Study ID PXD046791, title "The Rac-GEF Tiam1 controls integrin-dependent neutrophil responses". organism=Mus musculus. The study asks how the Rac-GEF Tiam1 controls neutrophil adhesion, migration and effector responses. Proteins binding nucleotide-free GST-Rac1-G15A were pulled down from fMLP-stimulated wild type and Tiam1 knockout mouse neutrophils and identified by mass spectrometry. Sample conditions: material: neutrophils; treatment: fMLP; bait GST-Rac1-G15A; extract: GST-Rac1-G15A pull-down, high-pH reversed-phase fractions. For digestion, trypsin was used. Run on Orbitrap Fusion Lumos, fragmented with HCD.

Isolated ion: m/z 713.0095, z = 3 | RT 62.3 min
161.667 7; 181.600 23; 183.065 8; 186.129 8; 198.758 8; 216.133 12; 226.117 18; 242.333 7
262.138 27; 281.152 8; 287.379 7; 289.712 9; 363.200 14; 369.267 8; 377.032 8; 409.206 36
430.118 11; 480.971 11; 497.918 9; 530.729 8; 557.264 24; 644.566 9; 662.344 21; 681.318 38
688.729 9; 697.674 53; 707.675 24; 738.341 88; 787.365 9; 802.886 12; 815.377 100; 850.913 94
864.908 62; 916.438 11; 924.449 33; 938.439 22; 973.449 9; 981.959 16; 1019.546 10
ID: LRDGDRFWWENPGVFSK(+27.99) [0.35]; something else [0.65]
Observed mass: 2136.007 Da
Interpreted peaks: 262.138 (y(2)); 409.206 (y(3)); 662.344 (y(6)); 557.264 (b(5)); 681.318 (b(10) 2+); 738.341 (b(11) 2+); 815.377 (b(13) 2+); 864.908 (b(14) 2+); 938.439 (b(15) 2+); 981.959 (b(16) 2+); 973.449 (b(16)-NH3 2+)